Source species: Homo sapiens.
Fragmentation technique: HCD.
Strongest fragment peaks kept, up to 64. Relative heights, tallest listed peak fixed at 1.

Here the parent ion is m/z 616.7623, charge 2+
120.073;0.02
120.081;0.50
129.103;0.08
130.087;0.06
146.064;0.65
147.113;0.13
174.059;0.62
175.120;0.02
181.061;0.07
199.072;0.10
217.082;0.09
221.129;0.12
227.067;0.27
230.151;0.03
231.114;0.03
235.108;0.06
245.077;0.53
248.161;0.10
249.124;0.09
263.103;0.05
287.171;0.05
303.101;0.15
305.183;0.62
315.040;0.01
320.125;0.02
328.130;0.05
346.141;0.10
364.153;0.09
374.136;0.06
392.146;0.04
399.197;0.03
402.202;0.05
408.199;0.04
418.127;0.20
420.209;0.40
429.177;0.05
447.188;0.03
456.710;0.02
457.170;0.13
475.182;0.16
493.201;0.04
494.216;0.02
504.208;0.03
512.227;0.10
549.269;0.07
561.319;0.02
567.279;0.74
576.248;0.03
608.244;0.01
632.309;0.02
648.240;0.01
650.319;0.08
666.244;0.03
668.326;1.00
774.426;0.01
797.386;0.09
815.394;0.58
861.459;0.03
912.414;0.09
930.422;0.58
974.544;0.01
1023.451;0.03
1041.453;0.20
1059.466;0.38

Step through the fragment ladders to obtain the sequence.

In neutral form, the 2+ precursor at m/z 616.7623 has a mass of 1231.510 Da.

Series: y; read from: C-terminus; start: water plus a proton (19.018):
y1 147.113: +128.095 = K
y2 248.161: +101.048 = T
y3 305.183: +57.022 = G
y4 420.209: +115.026 = D
y5 567.279: +147.070 = F
y6 668.326: +101.047 = T
y7 815.394: +147.068 = F
y8 930.422: +115.028 = D
y9 1059.466: +129.044 = E
Taking the last y ion from MH+ leaves 173.05 = M with the terminal +42.01

We read the b series from the N-terminus, starting from a proton (1.007):
b1 174.059: +173.052 = M with the terminal +42.01
b2 303.101: +129.042 = E
b3 418.127: +115.026 = D
b5 666.244: +248.117 = perhaps F + T (order unknown)

The peptide comes out as (+42.01)-MEDFTFDGTK, calculated mass 1231.507 Da.

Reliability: very strong
Peak assignments: 147.113 [y1] | 248.161 [y2] | 305.183 [y3] | 420.209 [y4] | 567.279 [y5] | 668.326 [y6] | 815.394 [y7] | 408.199 [y7++] | 930.422 [y8] | 1059.466 [y9] | 174.059 [b1] | 303.101 [b2] | 418.127 [b3] | 666.244 [b5] | 129.103 [y1-H2O] | 130.087 [y1-NH3] | 230.151 [y2-H2O] | 287.171 [y3-H2O] | 402.202 [y4-H2O] | 549.269 [y5-H2O] | 650.319 [y6-H2O] | 797.386 [y7-H2O] | 399.197 [y7-H2O++] | 912.414 [y8-H2O] | 456.710 [y8-H2O++] | 1041.453 [y9-H2O] | 648.240 [b5-H2O] | 146.064 [a1] | 608.244 [precursor-NH3++] | 217.082 [int. ED-CO] | 221.129 [int. FT-CO] | 227.067 [int. ED-H2O] | 231.114 [int. FT-H2O] | 235.108 [int. DF-CO] | 245.077 [int. ED] | 249.124 [int. FT] | 263.103 [int. DF] | 320.125 [int. FDG] | 346.141 [int. DFT-H2O] | 364.153 [int. DFT] | 374.136 [int. EDF-H2O] | 392.146 [int. EDF] | 120.081 [immonium F]